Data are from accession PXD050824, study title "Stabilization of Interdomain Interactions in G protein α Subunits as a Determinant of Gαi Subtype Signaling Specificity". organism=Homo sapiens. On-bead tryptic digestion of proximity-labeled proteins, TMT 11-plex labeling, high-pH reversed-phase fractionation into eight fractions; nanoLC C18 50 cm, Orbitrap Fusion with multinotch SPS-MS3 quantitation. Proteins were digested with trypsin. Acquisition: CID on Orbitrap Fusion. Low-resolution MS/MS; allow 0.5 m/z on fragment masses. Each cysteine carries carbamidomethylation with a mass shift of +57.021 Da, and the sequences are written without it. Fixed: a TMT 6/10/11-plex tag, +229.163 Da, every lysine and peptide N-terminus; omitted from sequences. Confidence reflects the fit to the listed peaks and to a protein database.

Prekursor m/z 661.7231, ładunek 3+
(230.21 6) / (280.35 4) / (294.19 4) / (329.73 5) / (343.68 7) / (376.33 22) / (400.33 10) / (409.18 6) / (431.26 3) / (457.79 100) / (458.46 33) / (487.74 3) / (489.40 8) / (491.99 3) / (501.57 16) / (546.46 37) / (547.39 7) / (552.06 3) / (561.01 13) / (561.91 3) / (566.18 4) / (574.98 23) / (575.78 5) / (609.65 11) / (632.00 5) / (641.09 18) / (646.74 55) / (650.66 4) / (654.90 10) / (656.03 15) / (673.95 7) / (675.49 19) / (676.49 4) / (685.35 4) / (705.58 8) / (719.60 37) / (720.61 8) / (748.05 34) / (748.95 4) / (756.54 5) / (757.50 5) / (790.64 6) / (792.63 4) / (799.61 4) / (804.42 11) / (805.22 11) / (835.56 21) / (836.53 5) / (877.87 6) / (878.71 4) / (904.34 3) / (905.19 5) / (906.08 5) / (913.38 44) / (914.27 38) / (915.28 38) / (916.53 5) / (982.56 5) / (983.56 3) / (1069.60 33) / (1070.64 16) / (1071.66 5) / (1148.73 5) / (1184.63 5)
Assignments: 376.33 y1, 489.40 y2, 546.46 y3, 675.49 y4, 835.56 y5, 982.56 y6, 491.99 y6^2+, 1069.60 y7, 1184.63 y8, 799.61 b3, 400.33 b3^2+, 457.79 b4^2+, 501.57 b5^2+, 1148.73 b6, 574.98 b6^2+, 654.90 b7^2+, 719.60 b8^2+, 748.05 b9^2+, 804.42 b10^2+, 656.03 parent-H2O^3+, 547.39 y3 isotope, 676.49 y4 isotope, 836.53 y5 isotope, 983.56 y6 isotope, 1070.64 y7 isotope
Suggested sequence: KVLDSFCEGLK
How sure: 99%
PTMs: only the fixed ones; Precursor mass error: -0.2 ppm; Explained intensity: 53%; Backbone bonds with an ion: 8 of 10; Order not shown by the fragments: K1-L3